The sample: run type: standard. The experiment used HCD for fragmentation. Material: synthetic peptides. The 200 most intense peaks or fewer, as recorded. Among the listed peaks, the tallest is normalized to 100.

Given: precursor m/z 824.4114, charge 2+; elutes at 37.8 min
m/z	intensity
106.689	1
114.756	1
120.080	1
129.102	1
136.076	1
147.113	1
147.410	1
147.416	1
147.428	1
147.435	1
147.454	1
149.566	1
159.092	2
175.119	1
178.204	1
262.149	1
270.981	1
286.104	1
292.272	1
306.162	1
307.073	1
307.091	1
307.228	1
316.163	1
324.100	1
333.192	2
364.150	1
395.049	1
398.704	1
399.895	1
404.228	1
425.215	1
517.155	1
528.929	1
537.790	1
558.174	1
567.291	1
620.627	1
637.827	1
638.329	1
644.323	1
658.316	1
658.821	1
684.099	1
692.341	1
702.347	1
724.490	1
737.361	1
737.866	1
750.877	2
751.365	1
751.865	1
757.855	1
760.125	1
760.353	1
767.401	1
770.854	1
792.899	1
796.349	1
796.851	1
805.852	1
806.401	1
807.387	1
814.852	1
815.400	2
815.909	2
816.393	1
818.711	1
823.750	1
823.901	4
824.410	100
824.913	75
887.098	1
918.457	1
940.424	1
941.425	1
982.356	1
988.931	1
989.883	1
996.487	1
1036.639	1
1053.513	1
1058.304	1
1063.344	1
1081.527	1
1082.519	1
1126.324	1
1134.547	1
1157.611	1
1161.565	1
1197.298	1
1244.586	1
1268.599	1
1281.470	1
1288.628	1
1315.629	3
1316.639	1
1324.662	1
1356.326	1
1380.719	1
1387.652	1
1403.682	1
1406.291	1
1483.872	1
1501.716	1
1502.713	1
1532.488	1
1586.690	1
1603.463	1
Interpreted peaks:
147.113: y1 +K
333.192: y2 +W
404.228: y3 +A
567.291: y4 +Y
1161.565: y9
637.827: y10++ +I
1403.682: y11 +E
702.347: y11++
750.877: y12++ +P
918.457: b8
1081.527: b9 +Y
1244.586: b10 +Y
1315.629: b11 +A
658.316: b11++
1501.716: b12 +W
751.365: b12++
129.102: y1-H2O
316.163: y2-NH3
815.400: parent-H2O++
824.410: parent++
120.080: immonium F
136.076: immonium Y
159.092: immonium W
638.329: y10++ M+1
658.821: b11++ M+1
751.865: b12++ M+1
815.909: parent-H2O++ M+1
824.913: parent++ M+1
1316.639: b11 M+1
1502.713: b12 M+1
Leading candidate: FPEISRSTYYAWK - secure
PTMs: none | Molecular formula: C79H110N18O21 | Theoretical neutral mass: 1646.8093 Da | Precursor error: -0.6 ppm | Share of listed intensity explained: 86% | Neutral mass: 1646.808 Da | Order not shown by the fragments: S5-T8